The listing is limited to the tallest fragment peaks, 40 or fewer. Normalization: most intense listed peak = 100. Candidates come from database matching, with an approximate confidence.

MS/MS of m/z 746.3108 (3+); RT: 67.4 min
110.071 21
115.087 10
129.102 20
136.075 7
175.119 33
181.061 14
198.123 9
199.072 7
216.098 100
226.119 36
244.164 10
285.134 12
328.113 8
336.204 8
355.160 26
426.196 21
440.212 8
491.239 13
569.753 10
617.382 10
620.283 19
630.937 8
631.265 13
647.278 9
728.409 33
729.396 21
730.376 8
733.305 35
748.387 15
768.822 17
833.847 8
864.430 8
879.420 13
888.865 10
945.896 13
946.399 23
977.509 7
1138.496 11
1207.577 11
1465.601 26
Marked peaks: 175.119 -> y1, 491.239 -> y4, 620.283 -> y5, 879.420 -> y7, 440.212 -> y7 2+, 1138.496 -> y10, 569.753 -> y10 2+, 1465.601 -> y13, 733.305 -> y13 2+, 768.822 -> y14 2+, 945.896 -> y17 2+, 630.937 -> y17 3+, 216.098 -> b2, 888.865 -> y16-NH3 2+, 199.072 -> b2-NH3, 198.123 -> PQ-CO internal, 226.119 -> PQ internal, 328.113 -> PDD internal, 355.160 -> PQE internal, 426.196 -> PQEA internal, 946.399 -> y17 2+ isotope
Sequences that fit:
1. SQMPQEAPDDSGDMKEAMNR (secure)
Theoretical neutral mass: 2235.9195 Da
Error: -4.0 ppm
Share of listed intensity explained: 64%
Backbone bonds with an ion: 9 of 19
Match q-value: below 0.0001
Protein: Ankycorbin (Rai14, Q9EP71)
Location: 617-636
Protein's organism: Mus musculus

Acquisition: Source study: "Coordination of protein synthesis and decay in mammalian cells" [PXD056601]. The sample derives from Mus musculus. enzyme=trypsin. Peptides were fragmented with HCD and the spectra were recorded on Orbitrap Exploris 480.